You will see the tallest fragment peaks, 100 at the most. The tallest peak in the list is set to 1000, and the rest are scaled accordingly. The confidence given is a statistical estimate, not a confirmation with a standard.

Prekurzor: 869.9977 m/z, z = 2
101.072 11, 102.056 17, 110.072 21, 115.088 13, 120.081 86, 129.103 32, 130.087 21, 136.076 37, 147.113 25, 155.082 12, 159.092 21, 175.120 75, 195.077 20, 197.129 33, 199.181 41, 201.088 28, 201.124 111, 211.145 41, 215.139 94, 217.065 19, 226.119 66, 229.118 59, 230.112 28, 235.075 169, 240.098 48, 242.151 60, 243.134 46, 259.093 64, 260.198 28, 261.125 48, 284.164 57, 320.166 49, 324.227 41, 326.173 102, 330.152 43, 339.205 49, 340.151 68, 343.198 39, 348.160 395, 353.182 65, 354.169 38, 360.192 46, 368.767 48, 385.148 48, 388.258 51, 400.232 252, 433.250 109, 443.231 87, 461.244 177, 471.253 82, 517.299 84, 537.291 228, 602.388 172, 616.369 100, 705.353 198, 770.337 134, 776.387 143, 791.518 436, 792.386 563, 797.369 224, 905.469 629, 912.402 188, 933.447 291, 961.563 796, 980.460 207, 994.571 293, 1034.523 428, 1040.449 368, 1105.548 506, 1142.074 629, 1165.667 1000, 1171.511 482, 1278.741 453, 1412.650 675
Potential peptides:
1. M[+15.9949]SLILGFPYVTQLLK	0.99
PTMs: oxidation on M1
Formula: C83H135N17O21S
Monoisotopic mass: 1737.9739 Da
Precursor mass error: +4.0 ppm
Matched intensity: 24%
Observed mass: 1737.981 Da
Order not shown by the fragments: M1-S2, G6-V10, T11-L13
Ion assignments: {"imm Q": 101.072, "imm F": 120.081, "y1-H2O+": 129.103, "y1-NH3+": 130.087, "imm Y": 136.076, "y1+": 147.113, "b2-H2O+": 217.065, "b2+": 235.075, "y2+": 260.198, "a3+": 320.166, "b3-H2O+": 330.152, "internal TQL": 343.198, "b3+": 348.160, "internal PYV": 360.192, "a4+": 433.250, "b4-H2O+": 443.231, "b4+": 461.244, "y5+": 602.388, "y10+": 1165.667, "y11+": 1278.741}

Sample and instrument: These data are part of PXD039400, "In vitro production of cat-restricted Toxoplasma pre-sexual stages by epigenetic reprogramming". The study covers Homo sapiens and Toxoplasma gondii RH. Proteolysis was carried out with trypsin. Which instrument? Q Exactive HF.